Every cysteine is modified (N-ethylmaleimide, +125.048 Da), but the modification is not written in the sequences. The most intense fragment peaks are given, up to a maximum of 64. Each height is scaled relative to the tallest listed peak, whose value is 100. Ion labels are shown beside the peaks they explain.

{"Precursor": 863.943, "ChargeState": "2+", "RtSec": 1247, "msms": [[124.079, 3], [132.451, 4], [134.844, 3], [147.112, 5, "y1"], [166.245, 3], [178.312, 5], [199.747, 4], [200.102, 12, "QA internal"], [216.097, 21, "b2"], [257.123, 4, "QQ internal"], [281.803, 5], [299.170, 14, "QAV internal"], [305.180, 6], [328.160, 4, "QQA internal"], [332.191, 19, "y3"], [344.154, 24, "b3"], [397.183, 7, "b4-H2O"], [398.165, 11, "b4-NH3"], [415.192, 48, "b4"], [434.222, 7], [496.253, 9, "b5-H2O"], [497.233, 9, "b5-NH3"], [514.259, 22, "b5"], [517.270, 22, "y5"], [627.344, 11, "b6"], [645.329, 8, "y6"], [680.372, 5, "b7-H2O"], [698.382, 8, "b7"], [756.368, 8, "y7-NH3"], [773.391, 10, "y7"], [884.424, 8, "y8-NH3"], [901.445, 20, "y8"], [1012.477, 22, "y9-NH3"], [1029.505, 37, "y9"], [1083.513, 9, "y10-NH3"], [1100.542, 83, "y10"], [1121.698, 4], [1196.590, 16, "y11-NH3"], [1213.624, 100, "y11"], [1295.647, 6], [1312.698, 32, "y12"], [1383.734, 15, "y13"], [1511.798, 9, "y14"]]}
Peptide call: SQQAVLAQQQQGQGQK (prob. 99%)
Elemental formula: C70H119N25O26; Calculated mass: 1725.8758 Da; Explained intensity: 93%; Stretches of unproven order: S1-Q2, G12-Q13, G14-Q15

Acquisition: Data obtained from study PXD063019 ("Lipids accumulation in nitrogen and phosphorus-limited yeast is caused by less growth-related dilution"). The study covers Yarrowia lipolytica and Rhodotorula toruloides. Conditions of this sample: strain: IFO0880; material: cells; method: label-free data-dependent acquisition, Orbitrap Fusion Lumos. The protein sample was treated with trypsin for digestion. The fragmentation method was HCD.